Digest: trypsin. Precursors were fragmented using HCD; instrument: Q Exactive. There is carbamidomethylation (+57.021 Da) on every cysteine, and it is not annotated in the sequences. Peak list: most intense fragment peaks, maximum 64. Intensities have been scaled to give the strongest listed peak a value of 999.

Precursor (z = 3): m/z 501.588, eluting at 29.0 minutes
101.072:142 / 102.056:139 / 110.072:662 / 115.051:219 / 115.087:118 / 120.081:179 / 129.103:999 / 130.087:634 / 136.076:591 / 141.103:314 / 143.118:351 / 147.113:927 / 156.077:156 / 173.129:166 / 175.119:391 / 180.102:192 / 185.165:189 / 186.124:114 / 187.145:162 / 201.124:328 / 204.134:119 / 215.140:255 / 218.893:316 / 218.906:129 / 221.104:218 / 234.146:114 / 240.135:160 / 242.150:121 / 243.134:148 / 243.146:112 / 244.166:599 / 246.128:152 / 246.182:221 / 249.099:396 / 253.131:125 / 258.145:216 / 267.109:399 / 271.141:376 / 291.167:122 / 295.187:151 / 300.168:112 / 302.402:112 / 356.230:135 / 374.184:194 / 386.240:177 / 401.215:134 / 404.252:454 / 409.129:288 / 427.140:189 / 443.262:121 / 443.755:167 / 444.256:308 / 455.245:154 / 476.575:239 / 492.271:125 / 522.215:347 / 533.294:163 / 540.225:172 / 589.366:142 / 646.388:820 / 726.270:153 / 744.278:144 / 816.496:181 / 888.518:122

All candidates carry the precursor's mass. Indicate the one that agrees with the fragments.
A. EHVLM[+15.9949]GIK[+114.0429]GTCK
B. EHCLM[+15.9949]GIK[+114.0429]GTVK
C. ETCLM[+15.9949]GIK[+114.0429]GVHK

Candidate B. Matched b and y fragment ions: 3 for A, 9 for B and 1 for C.

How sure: 0.99
Peak identities:
  147.113 y1+ +K
  246.182 y2+ +V
  404.252 y4+ +GT
  646.388 y5+ +K[+114.0429]
  816.496 y7+ +GI
  267.109 b2+ +EH
  427.140 b3+ +C
  540.225 b4+ +L
  744.278 b6+ +M[+15.9949]G
  129.103 y1-H2O+
  130.087 y1-NH3+
  386.240 y4-H2O+
  249.099 b2-H2O+
  409.129 b3-H2O+
  522.215 b4-H2O+
  726.270 b6-H2O+
  102.056 a1+
  240.135 internal-GTV-H2O
  258.145 internal-GTV
  401.215 internal-K[+114.0429]GT
  110.072 imm. H